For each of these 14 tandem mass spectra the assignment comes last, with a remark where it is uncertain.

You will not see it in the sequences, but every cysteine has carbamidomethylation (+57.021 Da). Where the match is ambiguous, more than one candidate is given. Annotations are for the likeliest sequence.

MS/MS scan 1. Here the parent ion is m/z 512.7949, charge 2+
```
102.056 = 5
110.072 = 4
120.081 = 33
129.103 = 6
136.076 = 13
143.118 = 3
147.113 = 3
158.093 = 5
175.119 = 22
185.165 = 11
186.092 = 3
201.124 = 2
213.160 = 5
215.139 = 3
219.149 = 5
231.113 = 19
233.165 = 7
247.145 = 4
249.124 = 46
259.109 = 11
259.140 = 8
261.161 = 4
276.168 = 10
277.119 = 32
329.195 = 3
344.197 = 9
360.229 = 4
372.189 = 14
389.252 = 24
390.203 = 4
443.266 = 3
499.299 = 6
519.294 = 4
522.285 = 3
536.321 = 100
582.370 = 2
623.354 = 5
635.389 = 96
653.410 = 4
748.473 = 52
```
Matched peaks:
- y(1) +R, 175.12
- y(2) +T, 276.17
- y(3) +L, 389.25
- y(4) +F, 536.32
- y(5) +V, 635.39
- y(6) +I, 748.47
- b(2) +EF, 277.12
- b(3) +I, 390.20
- y(1)-NH3, 158.09
- y(2)-NH3, 259.14
- y(4)-NH3, 519.29
- b(2)-H2O, 259.11
- b(3)-H2O, 372.19
- a(1), 102.06
- a(2), 249.12
- internal IV-CO, 185.17
- internal IV, 213.16
- internal LT, 215.14
- internal VF-CO, 219.15
- internal FI-CO, 233.17
- internal VF, 247.15
- internal FI, 261.16
- internal FIV, 360.23
- immonium F, 120.08
Potential peptides:
1. EFIVFLTR: almost certain
Share of listed intensity explained: 85% | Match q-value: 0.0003 | Taxon: Trypanosoma brucei

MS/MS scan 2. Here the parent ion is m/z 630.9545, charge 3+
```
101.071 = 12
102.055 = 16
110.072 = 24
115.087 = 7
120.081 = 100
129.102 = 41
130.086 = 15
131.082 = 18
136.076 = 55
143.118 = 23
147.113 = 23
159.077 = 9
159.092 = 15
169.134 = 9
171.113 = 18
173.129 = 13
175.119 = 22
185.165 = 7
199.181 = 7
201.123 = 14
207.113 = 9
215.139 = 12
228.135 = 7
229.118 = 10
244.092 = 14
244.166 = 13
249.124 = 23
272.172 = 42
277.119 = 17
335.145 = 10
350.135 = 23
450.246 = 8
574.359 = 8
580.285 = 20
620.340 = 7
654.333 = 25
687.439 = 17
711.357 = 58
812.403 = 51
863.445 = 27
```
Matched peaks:
- y(1) +R, 175.12
- y(3) +QF, 450.25
- y(5) +GF, 654.33
- y(6) +G, 711.36
- y(7) +T, 812.40
- b(2) +FE, 277.12
- y(4)-NH3, 580.29
- a(2), 249.12
- immonium Q, 101.07
- immonium E, 102.06
- immonium F, 120.08
Potential peptides:
1. FETAEDSEGLTGGFQFR: highly likely
Share of listed intensity explained: 41% | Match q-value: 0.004

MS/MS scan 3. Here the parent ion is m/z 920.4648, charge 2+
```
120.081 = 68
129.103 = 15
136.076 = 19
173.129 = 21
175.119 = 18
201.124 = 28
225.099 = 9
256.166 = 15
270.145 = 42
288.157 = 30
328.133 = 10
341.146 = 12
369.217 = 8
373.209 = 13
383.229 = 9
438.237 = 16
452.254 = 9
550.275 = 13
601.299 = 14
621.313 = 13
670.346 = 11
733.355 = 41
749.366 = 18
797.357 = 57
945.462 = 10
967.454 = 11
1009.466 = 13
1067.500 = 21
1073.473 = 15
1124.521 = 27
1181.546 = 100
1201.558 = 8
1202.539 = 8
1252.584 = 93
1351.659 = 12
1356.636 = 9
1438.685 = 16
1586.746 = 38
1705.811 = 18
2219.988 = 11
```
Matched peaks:
- y(1) +R, 175.12
- y(6), 550.28
- y(7) +A, 621.31
- y(9) +GA, 749.37
- y(13), 1067.50
- y(14) +G, 1124.52
- y(15) +G, 1181.55
- y(16) +A, 1252.58
- y(17) +V, 1351.66
- y(18) +S, 1438.69
- b(2) +SI, 201.12
- b(3) +S, 288.16
- b(3)-H2O, 270.15
- b(4)-H2O, 383.23
- a(2), 173.13
- immonium F, 120.08
Potential peptides:
1. SISISVAGGGGGFGAAGGFGGR selected as M+1: highly likely
Share of listed intensity explained: 57%

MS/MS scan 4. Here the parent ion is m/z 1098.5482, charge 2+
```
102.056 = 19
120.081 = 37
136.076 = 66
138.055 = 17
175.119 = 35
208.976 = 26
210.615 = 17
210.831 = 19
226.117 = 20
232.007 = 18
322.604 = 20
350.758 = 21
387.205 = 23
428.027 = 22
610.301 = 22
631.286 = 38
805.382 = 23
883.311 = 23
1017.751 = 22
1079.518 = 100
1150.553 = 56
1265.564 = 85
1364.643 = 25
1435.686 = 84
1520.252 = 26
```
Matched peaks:
- y(1) +R, 175.12
- y(5), 610.30
- y(9), 1079.52
- y(10) +A, 1150.55
- y(11) +D, 1265.56
- y(12) +V, 1364.64
- y(13) +A, 1435.69
- b(4), 387.21
- b(6)-NH3, 631.29
- immonium F, 120.08
Potential peptides:
1. AMIANFIAVDAPSWVSNFSR: highly likely
Share of listed intensity explained: 58% | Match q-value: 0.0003

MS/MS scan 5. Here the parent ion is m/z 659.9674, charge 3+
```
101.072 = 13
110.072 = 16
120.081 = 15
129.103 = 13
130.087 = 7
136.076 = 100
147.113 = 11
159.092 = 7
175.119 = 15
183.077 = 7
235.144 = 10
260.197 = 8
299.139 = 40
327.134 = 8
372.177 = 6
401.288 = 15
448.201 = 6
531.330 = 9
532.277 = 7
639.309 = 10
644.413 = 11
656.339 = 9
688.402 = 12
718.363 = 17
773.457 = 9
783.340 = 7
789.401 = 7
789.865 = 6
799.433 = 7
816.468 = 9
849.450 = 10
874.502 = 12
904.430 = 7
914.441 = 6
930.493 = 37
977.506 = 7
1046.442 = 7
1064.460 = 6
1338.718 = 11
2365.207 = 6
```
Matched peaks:
- y(1) +K, 147.11
- y(5), 718.36
- y(6) +A, 789.40
- y(7) +D, 904.43
- y(8) +C, 1064.46
- y(12)^2, 789.87
- b(8), 914.44
- y(1)-H2O, 129.10
- y(1)-NH3, 130.09
- y(8)-H2O, 1046.44
- b(2)-H2O, 183.08
- b(7)-H2O, 783.34
- immonium Q, 101.07
- immonium H, 110.07
- immonium Y, 136.08
- immonium W, 159.09
Potential peptides:
1. (ac)-SAQAHTYLCDAWNRDK: highly likely
Share of listed intensity explained: 45% | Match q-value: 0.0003

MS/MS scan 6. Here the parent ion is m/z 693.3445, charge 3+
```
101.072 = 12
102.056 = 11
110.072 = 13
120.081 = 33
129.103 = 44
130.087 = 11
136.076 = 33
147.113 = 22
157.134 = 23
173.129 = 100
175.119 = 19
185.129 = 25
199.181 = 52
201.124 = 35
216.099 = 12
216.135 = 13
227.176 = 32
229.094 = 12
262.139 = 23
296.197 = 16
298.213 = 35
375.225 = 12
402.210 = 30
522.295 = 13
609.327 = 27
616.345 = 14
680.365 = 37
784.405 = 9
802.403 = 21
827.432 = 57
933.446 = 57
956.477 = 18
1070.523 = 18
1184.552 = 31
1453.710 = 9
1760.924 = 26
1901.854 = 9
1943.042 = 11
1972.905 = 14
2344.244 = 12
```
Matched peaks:
- y(1) +R, 175.12
- y(14)^2, 802.40
- immonium Q, 101.07
- immonium E, 102.06
Potential peptides:
1. VMIMTEETGQETLQALQR: about even
2. GTGADDGKAGRHQPMPQVQK: less likely

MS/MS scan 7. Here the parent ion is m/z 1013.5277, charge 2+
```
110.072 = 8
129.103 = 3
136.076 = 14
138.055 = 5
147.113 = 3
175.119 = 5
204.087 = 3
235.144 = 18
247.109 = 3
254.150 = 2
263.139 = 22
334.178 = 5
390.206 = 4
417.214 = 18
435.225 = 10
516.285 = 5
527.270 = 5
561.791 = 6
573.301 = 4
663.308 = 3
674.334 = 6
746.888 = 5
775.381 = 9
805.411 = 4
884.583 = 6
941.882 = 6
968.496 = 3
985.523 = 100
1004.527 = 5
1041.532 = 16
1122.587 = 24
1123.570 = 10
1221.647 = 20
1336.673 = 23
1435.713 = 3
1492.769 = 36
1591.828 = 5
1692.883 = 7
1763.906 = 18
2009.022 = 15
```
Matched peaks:
- y(1) +R, 175.12
- y(3) +TN, 390.21
- y(4) +H, 527.27
- y(5) +F, 674.33
- y(6) +T, 775.38
- y(8) +PL, 985.52
- y(9) +H, 1122.59
- y(9)^2, 561.79
- y(10) +V, 1221.65
- y(11) +D, 1336.67
- y(13) +GV, 1492.77
- y(13)^2, 746.89
- y(14) +V, 1591.83
- y(15) +T, 1692.88
- y(16) +A, 1763.91
- b(2) +YV, 263.14
- b(3) +A, 334.18
- b(4) +T, 435.23
- b(8), 805.41
- b(10) +VH, 1041.53
- y(8)-NH3, 968.50
- b(4)-H2O, 417.21
- b(5)-H2O, 516.29
- b(6)-H2O, 573.30
- a(2), 235.14
- p-H2O^2, 1004.53
- immonium H, 110.07
- immonium Y, 136.08
Potential peptides:
1. YVATVGVDVHPLTFHTNR: almost certain
Share of listed intensity explained: 87% | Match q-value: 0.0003 | Taxon: Trypanosoma brucei

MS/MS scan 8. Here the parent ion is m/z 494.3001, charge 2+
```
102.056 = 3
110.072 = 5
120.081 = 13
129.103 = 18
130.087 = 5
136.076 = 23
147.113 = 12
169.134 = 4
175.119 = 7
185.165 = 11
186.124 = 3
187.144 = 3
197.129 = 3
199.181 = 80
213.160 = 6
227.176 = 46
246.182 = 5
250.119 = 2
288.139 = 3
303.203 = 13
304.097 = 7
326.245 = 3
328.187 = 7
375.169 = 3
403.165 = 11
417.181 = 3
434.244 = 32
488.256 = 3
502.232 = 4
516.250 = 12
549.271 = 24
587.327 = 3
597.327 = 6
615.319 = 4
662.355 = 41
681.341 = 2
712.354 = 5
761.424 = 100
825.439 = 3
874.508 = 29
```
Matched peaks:
- y(1) +K, 147.11
- y(2) +V, 246.18
- y(3) +G, 303.20
- y(4) +M, 434.24
- y(5) +D, 549.27
- y(6) +I, 662.36
- y(7) +V, 761.42
- y(8) +L, 874.51
- b(2) +IL, 227.18
- b(3) +V, 326.25
- y(1)-H2O, 129.10
- y(1)-NH3, 130.09
- a(2), 199.18
- internal LV-CO, 185.17
- internal LV, 213.16
- internal MGV, 288.14
- internal DMG, 304.10
- internal VID, 328.19
- internal DMGV, 403.17
- internal IDMG, 417.18
Potential peptides:
1. ILVIDMGVK: almost certain
Share of listed intensity explained: 80% | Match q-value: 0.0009 | Taxon: Trypanosoma brucei

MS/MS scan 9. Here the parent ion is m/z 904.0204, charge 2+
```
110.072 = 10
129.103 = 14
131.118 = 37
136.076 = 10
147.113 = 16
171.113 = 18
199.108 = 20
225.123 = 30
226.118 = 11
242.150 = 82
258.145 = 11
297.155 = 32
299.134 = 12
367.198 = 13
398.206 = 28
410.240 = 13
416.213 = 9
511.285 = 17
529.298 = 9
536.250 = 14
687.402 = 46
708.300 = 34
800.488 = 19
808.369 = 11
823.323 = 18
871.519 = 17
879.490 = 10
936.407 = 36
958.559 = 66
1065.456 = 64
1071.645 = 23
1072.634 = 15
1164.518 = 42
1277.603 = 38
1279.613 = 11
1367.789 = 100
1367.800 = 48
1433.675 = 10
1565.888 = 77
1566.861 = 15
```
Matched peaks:
- y(1) +K, 147.11
- y(7), 687.40
- y(8) +L, 800.49
- y(9) +A, 871.52
- y(10) +S, 958.56
- y(11) +L, 1071.65
- y(14) +PAQ, 1367.79
- y(16) +PT, 1565.89
- b(2) +LQ, 242.15
- y(1)-H2O, 129.10
- b(2)-NH3, 225.12
- internal LG, 171.11
- internal PT, 199.11
- internal QP, 226.12
- internal PAQ, 297.16
- internal PTPA, 367.20
- internal TPAQ, 398.21
- internal PAQL, 410.24
Potential peptides:
1. LQPTPAQLSALGGIEALK: highly likely
Share of listed intensity explained: 57% | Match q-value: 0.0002 | Taxon: Trypanosoma brucei

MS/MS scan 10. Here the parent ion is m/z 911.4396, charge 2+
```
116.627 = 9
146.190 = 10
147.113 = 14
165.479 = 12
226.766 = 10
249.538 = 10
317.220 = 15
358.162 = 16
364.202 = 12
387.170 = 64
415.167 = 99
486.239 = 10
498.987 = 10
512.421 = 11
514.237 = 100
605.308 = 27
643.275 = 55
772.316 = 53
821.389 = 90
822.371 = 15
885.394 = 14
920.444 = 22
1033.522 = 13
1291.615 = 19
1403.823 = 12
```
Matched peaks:
- y(1) +K, 147.11
- y(3) +AV, 317.22
- y(6) +GCA, 605.31
- y(8) +SE, 821.39
- y(9) +V, 920.44
- y(10) +L, 1033.52
- y(12) +EE, 1291.62
- internal VEE, 358.16
Potential peptides:
1. CTGLVEELVSEGCAAVK: highly likely
Share of listed intensity explained: 30% | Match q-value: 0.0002 | Taxon: Trypanosoma brucei

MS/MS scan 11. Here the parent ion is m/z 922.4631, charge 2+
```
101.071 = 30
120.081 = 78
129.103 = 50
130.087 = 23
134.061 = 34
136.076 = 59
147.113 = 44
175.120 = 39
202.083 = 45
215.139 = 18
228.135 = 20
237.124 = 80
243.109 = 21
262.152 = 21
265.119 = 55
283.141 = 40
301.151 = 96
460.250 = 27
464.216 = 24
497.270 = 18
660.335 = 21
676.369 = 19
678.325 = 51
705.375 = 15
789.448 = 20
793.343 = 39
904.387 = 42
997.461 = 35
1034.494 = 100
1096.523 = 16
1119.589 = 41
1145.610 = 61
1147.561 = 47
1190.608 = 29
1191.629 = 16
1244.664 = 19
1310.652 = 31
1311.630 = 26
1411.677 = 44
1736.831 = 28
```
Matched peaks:
- y(1) +K, 147.11
- y(4) +DAM, 464.22
- y(6) +LV, 676.37
- y(7) +L, 789.45
- y(10) +CAV, 1119.59
- y(11) +A, 1190.61
- b(2) +TY, 265.12
- y(1)-H2O, 129.10
- y(1)-NH3, 130.09
- a(2), 237.12
- immonium Q, 101.07
- immonium F, 120.08
- immonium Y, 136.08
Potential peptides:
1. TYFNQACAVLLVDAMK: highly likely
Share of listed intensity explained: 36% | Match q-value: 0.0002 | Taxon: Trypanosoma brucei

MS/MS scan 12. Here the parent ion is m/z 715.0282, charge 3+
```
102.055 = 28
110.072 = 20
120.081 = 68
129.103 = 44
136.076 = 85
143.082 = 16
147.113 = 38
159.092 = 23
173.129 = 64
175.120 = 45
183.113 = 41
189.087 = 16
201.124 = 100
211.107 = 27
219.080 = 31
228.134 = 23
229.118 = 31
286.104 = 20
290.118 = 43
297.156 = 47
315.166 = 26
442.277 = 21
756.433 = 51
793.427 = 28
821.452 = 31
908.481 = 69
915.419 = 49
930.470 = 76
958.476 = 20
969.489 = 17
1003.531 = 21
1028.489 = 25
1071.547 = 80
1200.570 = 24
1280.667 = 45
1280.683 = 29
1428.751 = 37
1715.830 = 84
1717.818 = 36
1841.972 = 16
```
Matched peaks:
- y(1) +K, 147.11
- y(11), 1280.68
- y(15), 1715.83
- y(17)^2 +SI, 958.48
- b(3) +GGI, 228.13
- b(4) +S, 315.17
- y(1)-H2O, 129.10
- b(4)-H2O, 297.16
- immonium E, 102.06
- immonium H, 110.07
Potential peptides:
1. GGISISSTCPLTHLDNETIK: highly likely
Share of listed intensity explained: 23% | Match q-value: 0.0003 | Taxon: Trypanosoma brucei

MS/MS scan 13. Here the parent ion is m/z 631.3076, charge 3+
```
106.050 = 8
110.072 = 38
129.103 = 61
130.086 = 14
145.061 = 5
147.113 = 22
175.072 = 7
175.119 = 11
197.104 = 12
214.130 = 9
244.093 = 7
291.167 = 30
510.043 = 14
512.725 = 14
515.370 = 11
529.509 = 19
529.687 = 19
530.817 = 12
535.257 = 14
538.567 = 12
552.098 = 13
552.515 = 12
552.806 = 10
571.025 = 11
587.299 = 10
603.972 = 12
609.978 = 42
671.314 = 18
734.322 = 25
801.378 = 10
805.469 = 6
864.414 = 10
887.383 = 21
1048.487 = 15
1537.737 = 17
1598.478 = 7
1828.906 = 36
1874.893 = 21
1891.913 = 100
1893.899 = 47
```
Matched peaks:
- y(1) +K, 147.11
- y(3) +SG, 291.17
- y(7), 671.31
- y(9) +TD, 887.38
- y(10)^2 +H, 512.73
- b(2) +GR, 214.13
- b(15)^2, 801.38
- y(1)-H2O, 129.10
- y(1)-NH3, 130.09
- b(2)-NH3, 197.10
- p-CH4SO^3, 609.98
- p, 1891.91
- internal GAD, 244.09
- immonium H, 110.07
Potential peptides:
1. GRPIM(ox)PSLHTDHGADSGK: highly likely
Share of listed intensity explained: 51% | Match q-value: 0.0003 | Taxon: Trypanosoma brucei

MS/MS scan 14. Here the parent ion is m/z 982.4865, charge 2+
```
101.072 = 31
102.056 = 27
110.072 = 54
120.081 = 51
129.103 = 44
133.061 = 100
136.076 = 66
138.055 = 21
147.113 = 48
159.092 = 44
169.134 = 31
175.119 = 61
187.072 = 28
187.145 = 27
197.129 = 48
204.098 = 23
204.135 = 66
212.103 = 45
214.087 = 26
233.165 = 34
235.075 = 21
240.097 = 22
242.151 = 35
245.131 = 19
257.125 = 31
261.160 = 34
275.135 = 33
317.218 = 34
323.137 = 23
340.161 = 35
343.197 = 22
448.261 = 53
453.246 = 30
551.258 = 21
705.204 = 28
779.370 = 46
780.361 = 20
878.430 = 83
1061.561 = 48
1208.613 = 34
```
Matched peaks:
- y(1) +K, 147.11
- y(2) +G, 204.14
- y(3) +I, 317.22
- y(4) +M, 448.26
- y(10), 1061.56
- b(2) +IF, 261.16
- y(1)-H2O, 129.10
- a(2), 233.17
- immonium Q, 101.07
- immonium E, 102.06
- immonium F, 120.08
Potential peptides:
1. IFM(ox)SNFFAQTEALMIGK: highly likely
Share of listed intensity explained: 30% | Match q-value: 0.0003

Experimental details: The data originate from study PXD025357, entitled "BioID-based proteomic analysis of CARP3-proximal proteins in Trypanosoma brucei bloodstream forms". Sample source (organism): Trypanosoma brucei. Proteins were digested with trypsin. The data come from Q Exactive. Peaks come from MaxQuant's processed lists, in which most multiply charged fragments are given as 1+.